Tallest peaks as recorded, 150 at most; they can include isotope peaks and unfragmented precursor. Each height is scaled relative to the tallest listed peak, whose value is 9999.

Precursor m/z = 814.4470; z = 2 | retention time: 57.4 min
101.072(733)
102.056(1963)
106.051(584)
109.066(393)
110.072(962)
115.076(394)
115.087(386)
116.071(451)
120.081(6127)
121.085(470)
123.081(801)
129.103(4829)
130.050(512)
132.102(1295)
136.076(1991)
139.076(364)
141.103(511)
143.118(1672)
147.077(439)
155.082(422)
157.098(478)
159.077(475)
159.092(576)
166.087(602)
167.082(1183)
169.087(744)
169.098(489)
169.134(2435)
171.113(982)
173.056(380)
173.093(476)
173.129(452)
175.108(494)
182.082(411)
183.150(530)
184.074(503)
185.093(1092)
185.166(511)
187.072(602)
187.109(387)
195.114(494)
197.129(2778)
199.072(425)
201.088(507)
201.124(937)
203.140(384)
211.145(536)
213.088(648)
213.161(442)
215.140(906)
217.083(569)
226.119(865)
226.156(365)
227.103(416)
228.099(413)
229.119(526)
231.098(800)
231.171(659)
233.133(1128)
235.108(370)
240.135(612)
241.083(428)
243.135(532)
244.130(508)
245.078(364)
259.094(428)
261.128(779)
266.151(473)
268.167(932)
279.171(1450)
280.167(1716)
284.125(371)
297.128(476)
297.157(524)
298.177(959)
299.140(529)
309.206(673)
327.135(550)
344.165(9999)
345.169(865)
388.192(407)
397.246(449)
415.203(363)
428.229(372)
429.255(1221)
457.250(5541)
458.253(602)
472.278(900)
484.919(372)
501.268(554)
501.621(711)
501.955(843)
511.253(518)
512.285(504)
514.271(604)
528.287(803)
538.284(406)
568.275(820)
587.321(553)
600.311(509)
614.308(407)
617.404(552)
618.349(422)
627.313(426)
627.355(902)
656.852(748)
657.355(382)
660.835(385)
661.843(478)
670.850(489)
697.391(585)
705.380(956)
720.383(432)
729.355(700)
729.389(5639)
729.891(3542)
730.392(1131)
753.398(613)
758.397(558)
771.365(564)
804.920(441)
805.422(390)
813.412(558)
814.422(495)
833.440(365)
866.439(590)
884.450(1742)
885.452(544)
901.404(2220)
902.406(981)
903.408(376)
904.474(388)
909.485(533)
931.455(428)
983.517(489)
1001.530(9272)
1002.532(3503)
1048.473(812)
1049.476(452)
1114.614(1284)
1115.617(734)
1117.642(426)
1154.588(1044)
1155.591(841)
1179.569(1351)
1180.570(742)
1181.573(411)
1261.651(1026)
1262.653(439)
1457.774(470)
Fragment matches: 101.07: immonium Q | 143.12: a2 | 171.11: b2 | 213.16: y2-H2O | 231.17: y2 | 268.17: b3 | 297.16: int PAQ | 344.17: int PVM[Oxidation] | 345.17: int PVM[Oxidation] isotope | 457.25: int PVM[Oxidation]I | 458.25: int PVM[Oxidation]I isotope | 501.27: y10++ | 512.29: int PAQSK | 514.27: b5 | 618.35: y6 | 627.31: int PAQSKD | 627.36: b6 | 697.39: y14-CH4SO++ | 705.38: y7 | 720.38: y14-H2O++ | 729.39: y14++ | 729.89: y14++ isotope | 730.39: y14++ 2nd isotope | 833.44: y8 | 904.47: y9 | 983.52: y10-H2O | 1001.53: y10 | 1002.53: y10 isotope | 1114.61: y11 | 1115.62: y11 isotope | 1261.65: y12 | 1262.65: y12 isotope | 1457.77: y14
First choice: AVPVM[Oxidation]IPAQSKDGSIV (0.90)
Molecular formula: C71H122N18O23S
Intensity explained: 39%
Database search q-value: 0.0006
From protein: Coxsackievirus and adenovirus receptor homolog (Cxadr, P97792)
Protein's organism: Mus musculus
Stretches of unproven order: A1-V2, K11-S14, I15-V16

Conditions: Sample origin: Mus musculus. Experimental condition: material: brain; strain: C57BL/KS; genotype: Lepr db/+; health: lean control; time: age 15 weeks. Peptides analyzed as is, no protease digest. Ion dissociation was performed by HCD.